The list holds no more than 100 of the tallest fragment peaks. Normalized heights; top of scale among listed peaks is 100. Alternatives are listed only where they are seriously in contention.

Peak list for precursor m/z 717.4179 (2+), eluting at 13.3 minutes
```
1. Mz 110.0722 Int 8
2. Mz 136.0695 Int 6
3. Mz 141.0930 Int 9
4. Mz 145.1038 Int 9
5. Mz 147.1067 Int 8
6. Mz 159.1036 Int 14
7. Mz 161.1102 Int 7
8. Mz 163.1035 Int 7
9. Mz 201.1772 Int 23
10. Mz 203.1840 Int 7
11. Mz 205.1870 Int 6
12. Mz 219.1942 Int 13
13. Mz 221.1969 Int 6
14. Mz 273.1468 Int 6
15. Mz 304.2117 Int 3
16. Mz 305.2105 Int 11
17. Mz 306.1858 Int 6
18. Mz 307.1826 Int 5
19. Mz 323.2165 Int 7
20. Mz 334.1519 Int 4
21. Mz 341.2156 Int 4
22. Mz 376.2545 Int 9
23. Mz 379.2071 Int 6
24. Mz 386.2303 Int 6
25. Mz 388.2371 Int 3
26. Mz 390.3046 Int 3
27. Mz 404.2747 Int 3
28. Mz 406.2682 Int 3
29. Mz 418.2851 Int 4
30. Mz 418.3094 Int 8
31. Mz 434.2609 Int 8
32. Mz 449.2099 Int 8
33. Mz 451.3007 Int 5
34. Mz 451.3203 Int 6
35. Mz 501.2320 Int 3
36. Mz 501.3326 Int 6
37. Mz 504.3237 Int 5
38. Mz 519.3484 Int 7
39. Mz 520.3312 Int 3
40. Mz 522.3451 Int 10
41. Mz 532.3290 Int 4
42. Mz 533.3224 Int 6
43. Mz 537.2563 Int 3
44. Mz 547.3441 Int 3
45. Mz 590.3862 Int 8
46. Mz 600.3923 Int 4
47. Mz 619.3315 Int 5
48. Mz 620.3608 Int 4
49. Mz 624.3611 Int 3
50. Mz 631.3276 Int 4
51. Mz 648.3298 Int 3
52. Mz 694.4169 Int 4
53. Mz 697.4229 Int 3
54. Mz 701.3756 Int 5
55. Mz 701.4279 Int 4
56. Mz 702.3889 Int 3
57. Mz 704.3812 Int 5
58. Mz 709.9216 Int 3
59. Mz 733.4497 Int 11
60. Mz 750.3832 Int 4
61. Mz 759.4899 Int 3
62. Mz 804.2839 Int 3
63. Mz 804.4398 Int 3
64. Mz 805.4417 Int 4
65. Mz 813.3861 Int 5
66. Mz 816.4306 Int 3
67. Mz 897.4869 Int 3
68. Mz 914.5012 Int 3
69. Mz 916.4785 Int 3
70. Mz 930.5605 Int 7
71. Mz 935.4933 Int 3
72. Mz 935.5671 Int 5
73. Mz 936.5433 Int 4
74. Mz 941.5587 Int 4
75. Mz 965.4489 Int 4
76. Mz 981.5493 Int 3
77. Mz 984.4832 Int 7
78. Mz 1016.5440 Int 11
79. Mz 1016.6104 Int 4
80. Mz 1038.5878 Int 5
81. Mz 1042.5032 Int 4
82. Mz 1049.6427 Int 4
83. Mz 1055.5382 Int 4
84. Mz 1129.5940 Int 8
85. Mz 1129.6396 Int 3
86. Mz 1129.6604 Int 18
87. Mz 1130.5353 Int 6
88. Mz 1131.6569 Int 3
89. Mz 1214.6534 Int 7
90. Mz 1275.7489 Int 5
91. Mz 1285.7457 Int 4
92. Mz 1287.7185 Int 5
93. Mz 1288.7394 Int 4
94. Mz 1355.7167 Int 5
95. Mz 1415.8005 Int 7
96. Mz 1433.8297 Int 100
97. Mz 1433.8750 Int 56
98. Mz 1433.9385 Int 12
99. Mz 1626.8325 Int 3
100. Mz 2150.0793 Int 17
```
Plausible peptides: {"(+304.21)-LTVDYSK(+304.21)": 0.90}
Modifications: an iTRAQ 8-plex tag on the N-terminus and an iTRAQ 8-plex tag on K7; Formula: C51[13C]14H108N14[15N]2O19; Calculated monoisotopic mass: 1432.8387 Da; Explained intensity: 8%; Bonds covered: 5 of 6; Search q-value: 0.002; Observed mass: 1432.821 Da; Residues whose order the peaks leave open: Y5-S6
Interpreted peaks: 390.3046 = a1; 451.3203 = y1; 501.3326 = b2-H2O; 519.3484 = b2; 520.3312 = y2-H2O; 600.3923 = b3-H2O; 733.4497 = b4; 816.4306 = y4; 897.4869 = y5-H2O; 1016.5440 = y6

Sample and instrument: Sample: Arachis hypogaea. The sample: run type: fraction series; material: shell; extract: high-pH reversed-phase peptide fraction; itraq channels: mixed treatment conditions. The protease used was trypsin. The mass spectrometer used for acquisition was TripleTOF 5600.